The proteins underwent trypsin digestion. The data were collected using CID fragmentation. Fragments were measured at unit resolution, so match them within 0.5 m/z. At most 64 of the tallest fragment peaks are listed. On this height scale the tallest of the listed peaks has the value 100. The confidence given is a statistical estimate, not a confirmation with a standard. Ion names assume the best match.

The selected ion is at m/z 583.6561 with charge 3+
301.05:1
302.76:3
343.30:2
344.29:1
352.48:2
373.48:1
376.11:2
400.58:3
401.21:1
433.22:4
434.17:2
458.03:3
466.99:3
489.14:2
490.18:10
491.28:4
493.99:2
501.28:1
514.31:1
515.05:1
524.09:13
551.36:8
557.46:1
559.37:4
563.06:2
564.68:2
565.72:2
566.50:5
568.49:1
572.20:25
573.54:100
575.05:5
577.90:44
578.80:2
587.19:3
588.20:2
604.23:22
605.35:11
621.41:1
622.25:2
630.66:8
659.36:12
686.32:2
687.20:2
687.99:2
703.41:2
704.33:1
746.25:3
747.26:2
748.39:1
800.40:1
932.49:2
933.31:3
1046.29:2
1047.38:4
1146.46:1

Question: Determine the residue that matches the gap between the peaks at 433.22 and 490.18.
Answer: A gap of 56.96 fits glycine (G), residue mass 57.02.

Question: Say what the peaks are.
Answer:
376.11: y1
433.22: y2
490.18: y3
604.23: y4
302.76: y4++
746.25: b5
932.49: b6
524.09: b7++
573.54: b8++
587.19: y4-NH3
686.32: y5-NH3
572.20: y9-H2O++
577.90: precursor-H2O+++
491.28: y3 13C
605.35: y4 13C
747.26: b5 13C

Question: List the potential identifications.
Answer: [TMT6plex]-VC[Carbamidomethyl]VGTWNVNGGK[TMT6plex]
ID confidence: 0.99

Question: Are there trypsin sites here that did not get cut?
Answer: The peptide contains none.